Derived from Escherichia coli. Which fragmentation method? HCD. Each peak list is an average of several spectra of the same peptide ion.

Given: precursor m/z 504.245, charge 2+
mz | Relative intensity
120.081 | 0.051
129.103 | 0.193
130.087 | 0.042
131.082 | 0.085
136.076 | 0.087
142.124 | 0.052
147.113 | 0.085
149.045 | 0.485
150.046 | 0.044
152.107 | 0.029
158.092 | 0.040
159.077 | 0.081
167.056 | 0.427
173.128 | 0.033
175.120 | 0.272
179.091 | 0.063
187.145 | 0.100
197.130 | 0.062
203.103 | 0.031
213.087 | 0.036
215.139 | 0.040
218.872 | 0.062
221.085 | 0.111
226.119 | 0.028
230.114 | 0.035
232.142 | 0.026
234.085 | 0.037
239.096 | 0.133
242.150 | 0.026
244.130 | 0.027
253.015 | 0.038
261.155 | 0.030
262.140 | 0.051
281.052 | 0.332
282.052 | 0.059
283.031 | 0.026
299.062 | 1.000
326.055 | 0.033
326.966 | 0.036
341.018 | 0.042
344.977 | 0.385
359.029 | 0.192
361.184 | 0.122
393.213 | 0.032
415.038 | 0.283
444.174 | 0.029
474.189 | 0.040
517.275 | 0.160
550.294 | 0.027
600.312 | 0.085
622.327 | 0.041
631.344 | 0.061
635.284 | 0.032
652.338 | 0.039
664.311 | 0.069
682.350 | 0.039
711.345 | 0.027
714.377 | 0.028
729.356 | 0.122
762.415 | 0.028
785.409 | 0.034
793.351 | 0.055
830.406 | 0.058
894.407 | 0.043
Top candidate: LTEM(ox)GVGER [90%]
Formula: C40H70N12O16S; Explained intensity: 19%; Order not fixed by the main ion series: G5-V6, G7-E8
Assignments: 175.120 -> y1, 361.184 -> y3, 517.275 -> y5, 664.311 -> y6, 793.351 -> y7, 894.407 -> y8, 215.139 -> b2, 158.092 -> y1-NH3, 600.312 -> y6-CH4SO, 729.356 -> y7-CH4SO, 830.406 -> y8-CH4SO, 197.130 -> b2-H2O, 187.145 -> a2